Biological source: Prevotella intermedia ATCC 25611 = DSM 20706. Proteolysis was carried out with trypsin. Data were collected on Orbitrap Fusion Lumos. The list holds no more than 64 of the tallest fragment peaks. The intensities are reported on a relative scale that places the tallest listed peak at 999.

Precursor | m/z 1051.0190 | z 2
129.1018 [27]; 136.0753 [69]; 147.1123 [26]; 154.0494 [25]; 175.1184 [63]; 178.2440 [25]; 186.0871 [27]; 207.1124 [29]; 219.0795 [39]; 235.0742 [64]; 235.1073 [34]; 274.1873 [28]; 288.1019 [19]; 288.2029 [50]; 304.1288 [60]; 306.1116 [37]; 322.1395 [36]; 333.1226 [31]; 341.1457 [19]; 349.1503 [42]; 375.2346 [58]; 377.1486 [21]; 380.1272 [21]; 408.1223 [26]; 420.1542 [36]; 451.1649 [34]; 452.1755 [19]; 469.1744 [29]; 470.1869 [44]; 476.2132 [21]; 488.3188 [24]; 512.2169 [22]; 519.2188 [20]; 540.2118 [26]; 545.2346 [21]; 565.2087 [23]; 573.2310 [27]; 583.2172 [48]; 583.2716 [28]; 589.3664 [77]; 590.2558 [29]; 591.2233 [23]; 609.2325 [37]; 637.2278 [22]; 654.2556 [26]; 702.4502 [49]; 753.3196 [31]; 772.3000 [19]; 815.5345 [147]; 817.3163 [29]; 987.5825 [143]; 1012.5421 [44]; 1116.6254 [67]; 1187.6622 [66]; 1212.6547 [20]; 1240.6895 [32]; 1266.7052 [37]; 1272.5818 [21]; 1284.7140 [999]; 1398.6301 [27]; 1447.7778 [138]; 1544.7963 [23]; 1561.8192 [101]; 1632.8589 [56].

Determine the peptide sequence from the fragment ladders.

For precursor m/z 1051.0190 and charge 2+: neutral mass 2100.023 Da.

The y-ion series, read from the C-terminus, with a start of 19.018 (water plus a proton):
y1 175.1184: +156.1006 = R
y2 274.1873: +99.0689 = V
y3 375.2346: +101.0473 = T
y4 488.3188: +113.0842 = L/I
y5 589.3664: +101.0476 = T
y6 702.4502: +113.0838 = L/I
y7 815.5345: +113.0843 = L/I
y9 987.5825: +172.0480 = a gap consistent with D + G
y10 1116.6254: +129.0429 = E
y11 1187.6622: +71.0368 = A
y12 1284.7140: +97.0518 = P
y13 1447.7778: +163.0638 = Y
y14 1561.8192: +114.0414 = N
y15 1632.8589: +71.0397 = A
Delta (MH+ - last y): 468.17 = residues left unassigned

b ladder as read from the N-terminus, with a proton (1.007) as the base:
b2 235.1073: +234.1000 = a gap consistent with A + Y, or F + S, or H + P
b3 322.1395: +87.0322 = S
b4 469.1744: +147.0349 = M(+15.99)
b5 540.2118: +71.0374 = A
b6 654.2556: +114.0438 = N
b7 817.3163: +163.0607 = Y

From these steps alone: [gap 234.1000]SM[Oxidation]ANYPAE[gap 172.0480]LLTLTVR. Read L as L or I.

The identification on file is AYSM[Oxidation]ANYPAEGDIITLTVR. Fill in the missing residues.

234.1000 = AY (calculated 234.100)
172.0480 = GD (calculated 172.048)
Its calculated mass is 2100.020 Da, and the precursor gives 2100.023.

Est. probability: 0.99
Peak annotations: 175.1184 = y1 | 274.1873 = y2 | 375.2346 = y3 | 488.3188 = y4 | 589.3664 = y5 | 702.4502 = y6 | 815.5345 = y7 | 987.5825 = y9 | 1116.6254 = y10 | 1187.6622 = y11 | 1284.7140 = y12 | 1447.7778 = y13 | 1561.8192 = y14 | 1632.8589 = y15 | 235.1073 = b2 | 322.1395 = b3 | 469.1744 = b4 | 540.2118 = b5 | 654.2556 = b6 | 817.3163 = b7 | 1266.7052 = y12-H2O | 1544.7963 = y14-NH3 | 304.1288 = b3-H2O | 451.1649 = b4-H2O | 476.2132 = b5-CH4SO | 590.2558 = b6-CH4SO | 637.2278 = b6-NH3 | 753.3196 = b7-CH4SO | 207.1124 = a2 | 512.2169 = a5 | 186.0871 = int. AN | 219.0795 = int. M[Oxidation]A | 235.0742 = int. SM[Oxidation] | 288.1019 = int. SM[Oxidation]A-H2O | 306.1116 = int. SM[Oxidation]A | 333.1226 = int. M[Oxidation]AN | 349.1503 = int. ANY | 420.1542 = int. SM[Oxidation]AN | 470.1869 = int. PAEGD | 583.2716 = int. PAEGDI | 136.0753 = Imm-Y